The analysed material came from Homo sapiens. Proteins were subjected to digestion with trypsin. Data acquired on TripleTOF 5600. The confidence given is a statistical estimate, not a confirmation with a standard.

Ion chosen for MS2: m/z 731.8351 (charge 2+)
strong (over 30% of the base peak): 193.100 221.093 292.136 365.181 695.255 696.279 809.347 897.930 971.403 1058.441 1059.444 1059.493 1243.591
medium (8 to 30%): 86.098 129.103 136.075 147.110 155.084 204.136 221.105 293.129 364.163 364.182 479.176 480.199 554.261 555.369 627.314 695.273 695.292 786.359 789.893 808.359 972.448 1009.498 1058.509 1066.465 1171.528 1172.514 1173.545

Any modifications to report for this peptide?
Yep: carbamidomethylation on C12.

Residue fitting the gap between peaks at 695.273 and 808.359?
The spacing of 113.086 matches leucine or isoleucine (L/I), whose residue mass is 113.084.

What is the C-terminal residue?
Lysine, i.e. K.

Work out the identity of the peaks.
147.110,y(1)
364.163,y(3)
695.273,y(6)
808.359,y(7)
971.403,y(8)
1058.441,y(9)
1171.528,y(10)
221.093,b(2)
129.103,y(1)-H2O
193.100,a(2)
86.098,L/I immonium
136.075,Y immonium

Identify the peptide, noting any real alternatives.
GYALSYLSEDGC(cam)K 0.99

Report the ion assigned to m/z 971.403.
m/z 971.403 is y(8): the last 8 residues (YLSEDGCK), charge 1+.

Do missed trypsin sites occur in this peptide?
No.

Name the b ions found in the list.
b2.

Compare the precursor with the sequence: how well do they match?
Calculated m/z: 731.8296; error: +7.6 ppm.